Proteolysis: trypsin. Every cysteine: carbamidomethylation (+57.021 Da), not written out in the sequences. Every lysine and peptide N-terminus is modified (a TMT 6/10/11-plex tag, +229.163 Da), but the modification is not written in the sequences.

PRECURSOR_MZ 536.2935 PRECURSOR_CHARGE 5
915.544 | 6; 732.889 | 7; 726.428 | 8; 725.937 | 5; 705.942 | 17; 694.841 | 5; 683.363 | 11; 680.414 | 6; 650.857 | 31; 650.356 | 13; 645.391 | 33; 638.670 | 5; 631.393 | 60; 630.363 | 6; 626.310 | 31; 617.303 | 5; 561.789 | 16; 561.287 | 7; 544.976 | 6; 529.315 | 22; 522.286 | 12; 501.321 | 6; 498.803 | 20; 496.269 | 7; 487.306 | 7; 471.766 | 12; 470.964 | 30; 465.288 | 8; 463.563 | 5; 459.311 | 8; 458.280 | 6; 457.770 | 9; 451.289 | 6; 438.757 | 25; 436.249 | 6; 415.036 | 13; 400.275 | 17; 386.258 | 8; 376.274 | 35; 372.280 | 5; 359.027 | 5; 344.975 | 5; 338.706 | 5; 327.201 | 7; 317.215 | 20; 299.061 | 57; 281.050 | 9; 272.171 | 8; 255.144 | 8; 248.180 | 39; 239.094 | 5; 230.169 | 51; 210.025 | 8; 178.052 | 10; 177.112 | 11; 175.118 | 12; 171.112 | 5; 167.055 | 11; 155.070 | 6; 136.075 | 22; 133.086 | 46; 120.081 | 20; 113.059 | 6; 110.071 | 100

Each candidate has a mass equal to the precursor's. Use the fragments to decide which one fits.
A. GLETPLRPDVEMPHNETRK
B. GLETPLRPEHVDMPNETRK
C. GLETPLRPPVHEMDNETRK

Answer: C
In terms of matched b and y ions, the counts are 9 for A, 9 for B and 15 for C.

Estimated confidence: confident
Interpreted peaks: 376.274 = y1 | 317.215 = y3++ | 438.757 = y5++ | 496.269 = y6++ | 561.789 = y7++ | 626.310 = y8++ | 694.841 = y9++ | 463.563 = y9+++ | 561.287 = y12+++ | 683.363 = y15+++ | 400.275 = b2 | 529.315 = b3 | 630.363 = b4 | 498.803 = b7++ | 645.391 = b10++ | 617.303 = y8-H2O++ | 372.280 = a2 | 501.321 = a3 | 110.071 = Imm-H | 230.169 = whole tag